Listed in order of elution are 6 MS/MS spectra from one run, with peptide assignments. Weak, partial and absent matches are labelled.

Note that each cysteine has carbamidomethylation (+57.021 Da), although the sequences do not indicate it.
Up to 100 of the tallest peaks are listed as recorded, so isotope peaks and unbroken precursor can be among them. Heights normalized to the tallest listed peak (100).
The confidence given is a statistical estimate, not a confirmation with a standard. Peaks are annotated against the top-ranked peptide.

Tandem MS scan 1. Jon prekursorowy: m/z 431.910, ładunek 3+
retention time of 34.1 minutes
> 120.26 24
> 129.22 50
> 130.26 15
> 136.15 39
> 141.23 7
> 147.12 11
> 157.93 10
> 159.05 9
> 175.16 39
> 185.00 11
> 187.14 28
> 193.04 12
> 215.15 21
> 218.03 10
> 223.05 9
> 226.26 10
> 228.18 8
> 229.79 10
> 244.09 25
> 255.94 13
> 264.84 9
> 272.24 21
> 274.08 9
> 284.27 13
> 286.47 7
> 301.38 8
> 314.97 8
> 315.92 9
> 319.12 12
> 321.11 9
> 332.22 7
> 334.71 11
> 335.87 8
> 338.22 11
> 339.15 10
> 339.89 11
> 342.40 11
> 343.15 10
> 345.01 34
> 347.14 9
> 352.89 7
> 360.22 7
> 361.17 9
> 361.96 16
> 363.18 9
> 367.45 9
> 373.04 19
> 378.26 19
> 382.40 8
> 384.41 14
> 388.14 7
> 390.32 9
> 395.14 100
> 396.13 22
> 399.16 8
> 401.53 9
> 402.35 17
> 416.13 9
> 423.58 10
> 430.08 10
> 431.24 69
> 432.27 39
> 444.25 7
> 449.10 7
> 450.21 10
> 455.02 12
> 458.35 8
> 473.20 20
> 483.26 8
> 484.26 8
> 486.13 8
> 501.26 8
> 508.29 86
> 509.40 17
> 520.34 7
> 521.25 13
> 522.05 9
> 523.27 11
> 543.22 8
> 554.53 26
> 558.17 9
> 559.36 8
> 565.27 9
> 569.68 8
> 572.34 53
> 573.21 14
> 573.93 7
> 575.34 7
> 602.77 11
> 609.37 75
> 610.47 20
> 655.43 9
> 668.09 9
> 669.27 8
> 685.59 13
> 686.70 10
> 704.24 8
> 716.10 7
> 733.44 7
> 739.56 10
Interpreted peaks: none made
Likeliest peptide: none found

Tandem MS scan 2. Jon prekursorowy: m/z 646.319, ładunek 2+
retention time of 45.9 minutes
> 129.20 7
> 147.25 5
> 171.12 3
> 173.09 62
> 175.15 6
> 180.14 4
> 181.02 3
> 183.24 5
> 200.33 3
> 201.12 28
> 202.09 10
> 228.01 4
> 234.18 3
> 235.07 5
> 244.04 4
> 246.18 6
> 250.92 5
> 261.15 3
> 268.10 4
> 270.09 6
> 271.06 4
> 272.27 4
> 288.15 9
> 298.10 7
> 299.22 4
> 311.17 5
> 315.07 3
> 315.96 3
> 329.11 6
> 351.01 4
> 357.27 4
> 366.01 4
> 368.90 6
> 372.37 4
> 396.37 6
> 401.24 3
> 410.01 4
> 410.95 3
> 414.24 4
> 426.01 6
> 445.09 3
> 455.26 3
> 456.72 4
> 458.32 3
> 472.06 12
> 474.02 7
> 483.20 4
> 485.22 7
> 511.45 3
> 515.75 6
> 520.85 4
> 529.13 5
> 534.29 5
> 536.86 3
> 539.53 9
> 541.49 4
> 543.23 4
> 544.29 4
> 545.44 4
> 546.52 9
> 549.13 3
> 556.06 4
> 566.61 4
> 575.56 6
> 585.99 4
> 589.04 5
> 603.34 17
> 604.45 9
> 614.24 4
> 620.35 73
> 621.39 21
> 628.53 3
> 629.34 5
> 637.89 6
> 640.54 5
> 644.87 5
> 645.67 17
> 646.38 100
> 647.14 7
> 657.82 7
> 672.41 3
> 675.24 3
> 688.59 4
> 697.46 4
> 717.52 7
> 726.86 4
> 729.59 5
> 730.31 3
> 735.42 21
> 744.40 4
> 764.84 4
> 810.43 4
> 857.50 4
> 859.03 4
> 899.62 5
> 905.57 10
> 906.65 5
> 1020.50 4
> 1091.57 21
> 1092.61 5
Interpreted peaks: y1 +R at 175.15, y6 at 620.35, y7 +D at 735.42, y9 +GI at 905.57, y10 +D at 1020.50, y11 +A at 1091.57, y11(2+) at 546.52, b2 +TV at 201.12, b3 +A at 272.27, b7 at 672.41, y6-NH3 at 603.34, b2-H2O at 183.24, a2 at 173.09, y6-NH3 iso1 at 604.45, y6 iso1 at 621.39, y9 iso1 at 906.65, y11 iso1 at 1092.61
Likeliest peptide: TVADGIDPGAYGR
Assignment confidence: fairly confident
Other contenders: nothing close
Explained intensity: 38%
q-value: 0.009

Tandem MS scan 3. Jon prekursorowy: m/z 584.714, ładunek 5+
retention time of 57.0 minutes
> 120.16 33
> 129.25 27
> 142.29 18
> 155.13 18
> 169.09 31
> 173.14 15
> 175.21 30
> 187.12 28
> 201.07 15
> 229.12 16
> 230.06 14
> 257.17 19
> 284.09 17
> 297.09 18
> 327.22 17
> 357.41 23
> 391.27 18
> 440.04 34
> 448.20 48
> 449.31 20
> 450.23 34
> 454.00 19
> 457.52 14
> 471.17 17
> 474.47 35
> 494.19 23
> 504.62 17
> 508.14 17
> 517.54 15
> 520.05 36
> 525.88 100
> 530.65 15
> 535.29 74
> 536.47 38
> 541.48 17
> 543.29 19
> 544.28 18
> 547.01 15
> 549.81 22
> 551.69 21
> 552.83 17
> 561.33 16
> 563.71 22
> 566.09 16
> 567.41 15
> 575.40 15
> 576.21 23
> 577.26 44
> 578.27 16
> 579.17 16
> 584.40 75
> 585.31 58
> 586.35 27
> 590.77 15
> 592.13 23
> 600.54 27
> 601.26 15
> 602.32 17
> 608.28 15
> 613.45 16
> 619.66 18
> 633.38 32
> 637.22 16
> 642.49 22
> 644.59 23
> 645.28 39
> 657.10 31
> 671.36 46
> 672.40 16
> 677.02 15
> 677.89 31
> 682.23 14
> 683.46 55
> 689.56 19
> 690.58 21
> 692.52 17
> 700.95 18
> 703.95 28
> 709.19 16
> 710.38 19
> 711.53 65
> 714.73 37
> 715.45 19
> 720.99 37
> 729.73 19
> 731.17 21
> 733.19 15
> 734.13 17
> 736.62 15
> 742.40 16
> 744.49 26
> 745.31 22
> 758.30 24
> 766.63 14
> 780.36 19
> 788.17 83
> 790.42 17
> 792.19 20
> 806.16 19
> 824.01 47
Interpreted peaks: none made
Likeliest peptide: not identified

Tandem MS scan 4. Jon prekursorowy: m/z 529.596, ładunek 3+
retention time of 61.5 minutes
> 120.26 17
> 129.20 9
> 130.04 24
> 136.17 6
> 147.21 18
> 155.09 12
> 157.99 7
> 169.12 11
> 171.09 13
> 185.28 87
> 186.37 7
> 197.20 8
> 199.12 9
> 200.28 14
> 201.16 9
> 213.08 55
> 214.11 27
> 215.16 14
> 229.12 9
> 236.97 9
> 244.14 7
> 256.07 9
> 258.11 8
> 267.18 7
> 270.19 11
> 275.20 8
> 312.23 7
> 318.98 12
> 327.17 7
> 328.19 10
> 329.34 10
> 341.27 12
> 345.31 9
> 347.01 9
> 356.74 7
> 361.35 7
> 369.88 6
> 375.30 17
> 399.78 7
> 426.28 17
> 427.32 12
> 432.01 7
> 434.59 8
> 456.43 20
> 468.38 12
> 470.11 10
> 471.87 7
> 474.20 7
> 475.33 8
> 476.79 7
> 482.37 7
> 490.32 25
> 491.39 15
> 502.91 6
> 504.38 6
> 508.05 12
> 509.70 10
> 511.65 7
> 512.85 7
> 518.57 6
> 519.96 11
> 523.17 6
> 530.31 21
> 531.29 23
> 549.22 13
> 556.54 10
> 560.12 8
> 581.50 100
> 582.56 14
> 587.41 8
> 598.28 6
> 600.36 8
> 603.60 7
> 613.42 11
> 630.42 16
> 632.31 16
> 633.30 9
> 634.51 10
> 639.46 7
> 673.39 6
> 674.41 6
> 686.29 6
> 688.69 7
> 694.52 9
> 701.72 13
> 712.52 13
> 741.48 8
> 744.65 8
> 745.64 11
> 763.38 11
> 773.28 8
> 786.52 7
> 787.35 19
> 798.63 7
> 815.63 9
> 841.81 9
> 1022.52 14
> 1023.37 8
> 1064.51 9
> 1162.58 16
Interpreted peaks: none made
Likeliest peptide: no reliable match

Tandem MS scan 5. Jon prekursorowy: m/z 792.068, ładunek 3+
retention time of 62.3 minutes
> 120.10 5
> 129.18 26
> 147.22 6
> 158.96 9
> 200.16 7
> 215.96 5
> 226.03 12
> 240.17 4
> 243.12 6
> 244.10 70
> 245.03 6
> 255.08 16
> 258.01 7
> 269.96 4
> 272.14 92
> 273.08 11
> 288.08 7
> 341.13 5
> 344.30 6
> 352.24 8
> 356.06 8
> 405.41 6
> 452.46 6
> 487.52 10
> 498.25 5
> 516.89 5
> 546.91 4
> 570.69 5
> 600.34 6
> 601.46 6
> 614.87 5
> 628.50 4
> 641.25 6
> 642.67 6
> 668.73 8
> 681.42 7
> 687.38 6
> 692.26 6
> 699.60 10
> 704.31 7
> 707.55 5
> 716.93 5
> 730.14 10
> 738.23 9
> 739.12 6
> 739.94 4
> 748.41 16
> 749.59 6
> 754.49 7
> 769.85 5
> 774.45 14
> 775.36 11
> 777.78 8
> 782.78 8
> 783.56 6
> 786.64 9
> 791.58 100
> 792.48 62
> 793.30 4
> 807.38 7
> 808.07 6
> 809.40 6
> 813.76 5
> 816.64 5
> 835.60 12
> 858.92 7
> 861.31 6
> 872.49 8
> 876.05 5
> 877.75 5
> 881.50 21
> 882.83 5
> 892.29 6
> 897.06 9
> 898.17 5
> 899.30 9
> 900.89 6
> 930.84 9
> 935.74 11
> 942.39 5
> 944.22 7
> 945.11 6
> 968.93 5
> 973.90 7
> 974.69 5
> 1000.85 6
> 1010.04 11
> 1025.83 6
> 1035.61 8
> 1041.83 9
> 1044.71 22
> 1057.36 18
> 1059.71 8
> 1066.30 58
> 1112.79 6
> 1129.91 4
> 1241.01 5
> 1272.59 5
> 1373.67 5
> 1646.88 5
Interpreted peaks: none made
Likeliest peptide: unidentified

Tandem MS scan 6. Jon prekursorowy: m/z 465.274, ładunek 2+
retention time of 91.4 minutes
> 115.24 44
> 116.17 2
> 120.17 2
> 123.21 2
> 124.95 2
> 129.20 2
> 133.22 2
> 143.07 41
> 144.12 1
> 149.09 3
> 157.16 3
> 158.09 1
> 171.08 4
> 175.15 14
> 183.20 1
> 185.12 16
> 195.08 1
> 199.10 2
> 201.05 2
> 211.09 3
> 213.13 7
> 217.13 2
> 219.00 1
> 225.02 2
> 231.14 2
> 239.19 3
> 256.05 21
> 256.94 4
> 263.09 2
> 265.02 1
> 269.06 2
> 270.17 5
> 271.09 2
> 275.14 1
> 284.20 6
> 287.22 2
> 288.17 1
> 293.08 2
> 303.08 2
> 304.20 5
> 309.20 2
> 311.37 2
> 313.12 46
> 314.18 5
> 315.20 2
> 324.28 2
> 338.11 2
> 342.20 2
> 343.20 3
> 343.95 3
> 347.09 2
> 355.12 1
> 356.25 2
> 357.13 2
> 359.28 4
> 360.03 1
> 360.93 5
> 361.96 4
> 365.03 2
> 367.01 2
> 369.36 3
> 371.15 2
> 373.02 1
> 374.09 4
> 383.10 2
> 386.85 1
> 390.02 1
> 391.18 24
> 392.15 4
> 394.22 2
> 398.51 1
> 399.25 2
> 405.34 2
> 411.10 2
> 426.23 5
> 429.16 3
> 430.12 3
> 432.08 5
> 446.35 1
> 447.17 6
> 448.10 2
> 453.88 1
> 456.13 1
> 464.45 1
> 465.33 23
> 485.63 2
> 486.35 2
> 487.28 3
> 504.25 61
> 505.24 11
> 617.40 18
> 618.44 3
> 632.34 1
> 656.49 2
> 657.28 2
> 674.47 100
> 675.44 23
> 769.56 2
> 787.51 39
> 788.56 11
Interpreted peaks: none made
Likeliest peptide: no reliable match

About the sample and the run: The biological material was derived from Methylorubrum extorquens PA1. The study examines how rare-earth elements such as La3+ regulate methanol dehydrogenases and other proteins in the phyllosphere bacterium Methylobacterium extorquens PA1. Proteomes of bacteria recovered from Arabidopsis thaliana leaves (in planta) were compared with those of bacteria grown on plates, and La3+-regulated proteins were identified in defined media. Digestion enzyme: trypsin. Acquisition details: instrument Orbitrap Fusion, fragmentation HCD. Expect fragment mass errors of up to 0.5 m/z.